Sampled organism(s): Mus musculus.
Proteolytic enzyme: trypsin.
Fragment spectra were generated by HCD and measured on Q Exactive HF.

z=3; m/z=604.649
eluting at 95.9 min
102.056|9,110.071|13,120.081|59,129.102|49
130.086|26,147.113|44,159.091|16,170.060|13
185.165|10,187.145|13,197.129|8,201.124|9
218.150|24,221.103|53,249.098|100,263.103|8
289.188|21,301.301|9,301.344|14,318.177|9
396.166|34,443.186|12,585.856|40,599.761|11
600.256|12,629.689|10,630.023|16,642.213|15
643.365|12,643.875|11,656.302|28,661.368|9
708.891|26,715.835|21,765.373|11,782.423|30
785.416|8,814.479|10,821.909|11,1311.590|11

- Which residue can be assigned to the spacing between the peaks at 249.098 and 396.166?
  Delta = 147.068; match: phenylalanine (F) (residue mass 147.068).

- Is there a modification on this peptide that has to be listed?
  Yes. Modification list: cyclisation to pyroglutamate on the N-terminus.

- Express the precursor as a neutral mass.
  The value is 1810.925 Da, the product of (m/z − 1.00728) and 3.

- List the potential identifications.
  - [-17.0265]-QHFMDSRIPCLIVAAK [99%]

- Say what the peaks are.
  249.098 (b2), 120.081 (immonium F), 221.103 (a2), 129.102 (y1-H2O), 147.113 (y1), 585.856 (y11++), 396.166 (b3), 782.423 (y14++), 656.302 (b11++), 708.891 (y13++), 130.086 (y1-NH3), 218.150 (y2), 289.188 (y3), 110.071 (immonium H), 643.365 (y12++), 443.186 (b7++), 599.761 (b10++), 1311.590 (b11), 814.479 (y8), 201.124 (y2-NH3)

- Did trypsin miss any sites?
  1, namely after R7.

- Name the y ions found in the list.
  y1, y2, y3, y8, y11, y12, y13 and y14.

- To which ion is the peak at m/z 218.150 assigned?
  You are looking at y2 at m/z 218.150, which corresponds to the last 2 residues (AK), charge 1+.

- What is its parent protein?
  Mitochondrial Rho GTPase 1 (Rhot1, Q8BG51), residues 526 to 541.